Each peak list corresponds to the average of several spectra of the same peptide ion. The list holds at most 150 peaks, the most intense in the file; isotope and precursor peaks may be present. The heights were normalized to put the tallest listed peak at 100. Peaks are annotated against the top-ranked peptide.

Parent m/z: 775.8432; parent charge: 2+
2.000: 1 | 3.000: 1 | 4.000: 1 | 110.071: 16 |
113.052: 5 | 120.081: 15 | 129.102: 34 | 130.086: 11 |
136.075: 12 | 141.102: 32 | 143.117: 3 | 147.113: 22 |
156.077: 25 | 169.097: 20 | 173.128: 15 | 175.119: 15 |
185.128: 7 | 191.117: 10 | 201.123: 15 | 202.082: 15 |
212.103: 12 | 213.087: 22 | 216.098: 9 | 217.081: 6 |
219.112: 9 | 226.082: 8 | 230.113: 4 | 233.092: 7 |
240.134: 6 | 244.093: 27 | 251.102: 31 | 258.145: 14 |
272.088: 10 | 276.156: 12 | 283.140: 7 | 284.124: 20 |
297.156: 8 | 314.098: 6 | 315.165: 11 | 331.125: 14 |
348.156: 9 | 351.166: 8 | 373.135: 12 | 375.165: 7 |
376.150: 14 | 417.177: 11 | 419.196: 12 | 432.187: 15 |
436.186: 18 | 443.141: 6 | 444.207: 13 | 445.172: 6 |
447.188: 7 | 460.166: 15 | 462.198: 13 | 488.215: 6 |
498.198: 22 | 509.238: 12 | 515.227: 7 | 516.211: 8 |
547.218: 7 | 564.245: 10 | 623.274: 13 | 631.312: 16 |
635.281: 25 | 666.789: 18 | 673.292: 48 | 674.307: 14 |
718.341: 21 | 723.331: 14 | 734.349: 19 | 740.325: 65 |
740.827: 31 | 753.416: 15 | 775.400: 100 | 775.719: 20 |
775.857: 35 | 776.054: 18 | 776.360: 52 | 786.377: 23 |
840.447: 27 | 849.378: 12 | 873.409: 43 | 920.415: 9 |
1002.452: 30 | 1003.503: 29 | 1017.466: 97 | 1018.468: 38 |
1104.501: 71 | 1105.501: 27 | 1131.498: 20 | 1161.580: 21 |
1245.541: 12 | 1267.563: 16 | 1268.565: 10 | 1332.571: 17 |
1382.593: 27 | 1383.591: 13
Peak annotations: y1 +K at 147.113, y2 +E at 276.156, y3 +C(+57.02) at 436.186, y4 +Q at 564.245, y5 +A at 635.281, y6 +V at 734.349, y7 +D at 849.378, y8 +A at 920.415, y9 +P at 1017.466, y9^2 at 509.238, y10 +S at 1104.501, y11 +Y at 1267.563, y12 +N(+0.98) at 1382.593, y13^2 +P at 740.325, b2 +AP at 169.097, b3 +N(+0.98) at 284.124, b4 +Y at 447.188, y1-18 at 129.102, y1-17 at 130.086, y2-18 at 258.145, y4-17 at 547.218, b5-18 at 516.211, a2 at 141.102, a4 at 419.196, int YSP at 348.156, int PN(+0.98)Y at 376.150, immonium Y at 136.075, y13^2 13C at 740.827, y9 13C at 1018.468, y10 13C at 1105.501, y11 13C at 1268.565, y12 13C at 1383.591
Hits:
  APN(+0.98)YSPADVAQC(+57.02)EK, very high, 99%
Modified residues: deamidation on N3 and carbamidomethylation on C12
Formula: C65H99N17O25S
Matched intensity: 40%
Species: Escherichia coli
Order not fixed by the main ion series: none

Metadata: The origin of the sample is Escherichia coli. These are HCD spectra.